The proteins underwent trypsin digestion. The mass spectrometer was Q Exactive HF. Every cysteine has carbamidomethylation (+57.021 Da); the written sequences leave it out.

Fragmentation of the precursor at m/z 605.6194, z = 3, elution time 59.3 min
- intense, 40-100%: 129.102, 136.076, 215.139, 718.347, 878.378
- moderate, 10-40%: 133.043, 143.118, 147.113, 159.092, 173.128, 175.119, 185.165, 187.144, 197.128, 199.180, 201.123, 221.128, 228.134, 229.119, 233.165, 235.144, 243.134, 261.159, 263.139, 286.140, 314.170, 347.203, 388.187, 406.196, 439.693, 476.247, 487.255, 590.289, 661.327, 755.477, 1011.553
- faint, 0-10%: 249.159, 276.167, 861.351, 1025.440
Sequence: ELYVVDAFCGANEATR
Chance of being right: 99%
Formula: C78H119N21O27S
Precursor mass error: +3.2 ppm
Share of listed intensity explained: 65%
Bonds covered: 11 of 15
Observed mass: 1813.836 Da
Peak assignments:
imm C(cam) 133.043
imm Y 136.076
y1+ 175.119
a2+ 215.139
YV-CO internal 235.144
b2+ 243.134
YV internal 263.139
y2+ 276.167
VDA internal 286.140
VVD internal 314.170
y3+ 347.203
b3-H2O+ 388.187
b3+ 406.196
y8++ 439.693
y4+ 476.247
b4-H2O+ 487.255
y5+ 590.289
y6+ 661.327
y7+ 718.347
y8-NH3+ 861.351
y8+ 878.378
y9+ 1025.440